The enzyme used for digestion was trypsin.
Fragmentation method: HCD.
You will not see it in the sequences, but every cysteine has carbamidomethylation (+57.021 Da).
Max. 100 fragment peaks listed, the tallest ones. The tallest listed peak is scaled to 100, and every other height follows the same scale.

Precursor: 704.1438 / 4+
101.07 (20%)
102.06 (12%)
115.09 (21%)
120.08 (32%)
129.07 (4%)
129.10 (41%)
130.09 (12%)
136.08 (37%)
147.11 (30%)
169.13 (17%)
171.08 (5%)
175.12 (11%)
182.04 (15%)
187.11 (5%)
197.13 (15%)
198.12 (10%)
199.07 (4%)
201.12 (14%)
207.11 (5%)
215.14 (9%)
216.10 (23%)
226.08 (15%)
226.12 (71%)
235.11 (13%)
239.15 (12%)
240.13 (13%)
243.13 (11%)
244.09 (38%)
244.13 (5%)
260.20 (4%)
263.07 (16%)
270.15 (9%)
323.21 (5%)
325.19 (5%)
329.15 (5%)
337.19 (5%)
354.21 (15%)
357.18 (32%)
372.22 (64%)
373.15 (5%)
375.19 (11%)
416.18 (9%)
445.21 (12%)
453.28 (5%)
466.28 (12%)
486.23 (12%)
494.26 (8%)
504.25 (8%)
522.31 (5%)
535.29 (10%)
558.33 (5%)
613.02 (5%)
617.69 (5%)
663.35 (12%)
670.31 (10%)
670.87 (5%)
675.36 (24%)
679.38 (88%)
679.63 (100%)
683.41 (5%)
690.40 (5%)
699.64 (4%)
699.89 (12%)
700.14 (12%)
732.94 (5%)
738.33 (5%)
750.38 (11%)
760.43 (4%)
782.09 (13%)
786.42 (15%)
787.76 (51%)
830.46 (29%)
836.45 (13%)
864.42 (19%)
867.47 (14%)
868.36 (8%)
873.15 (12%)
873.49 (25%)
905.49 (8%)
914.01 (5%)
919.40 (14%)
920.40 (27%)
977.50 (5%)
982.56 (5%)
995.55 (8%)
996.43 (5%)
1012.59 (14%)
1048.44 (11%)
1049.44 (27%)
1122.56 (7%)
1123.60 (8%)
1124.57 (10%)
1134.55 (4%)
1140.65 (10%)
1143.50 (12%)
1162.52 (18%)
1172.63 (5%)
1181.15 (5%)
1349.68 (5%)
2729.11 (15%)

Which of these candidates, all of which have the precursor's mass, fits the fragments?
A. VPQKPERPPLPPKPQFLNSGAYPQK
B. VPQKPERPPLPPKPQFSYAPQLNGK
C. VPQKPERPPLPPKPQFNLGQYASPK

Selected: A, VPQKPERPPLPPKPQFLNSGAYPQK.

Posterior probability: 99%
Fragment assignments: 679.38: b6 | 372.22: y3 | 787.76: y21+++ | 129.10: y1-H2O | 136.08: imm(Y) | 120.08: imm(F) | 147.11: y1 | 830.46: y22+++ | 873.49: y23+++ iso1 | 675.36: y12++ | 216.10: internal-SGA | 101.07: imm(Q) | 864.42: y8 | 169.13: a2 | 354.21: y3-H2O | 197.13: b2 | 836.45: y15++ | 700.14: precursor-NH3++++ iso1 | 102.06: imm(E) | 130.09: y1-NH3 | 699.89: precursor-NH3++++ | 873.15: y23+++ | 663.35: y6 | 750.38: y7 | 535.29: y4 | 1124.57: y10 | 905.49: y24+++ | 1123.60: y20-H2O++ | 977.50: y9 | 453.28: b4 | 732.94: b13++ | 1181.15: y21++ | 1172.63: y21-NH3++ | 1349.68: y12 | 323.21: internal-PPK | 613.02: b16+++ | 690.40: internal-PERPPL | 325.19: b3 | 760.43: b21+++ | 699.64: precursor-H2O++++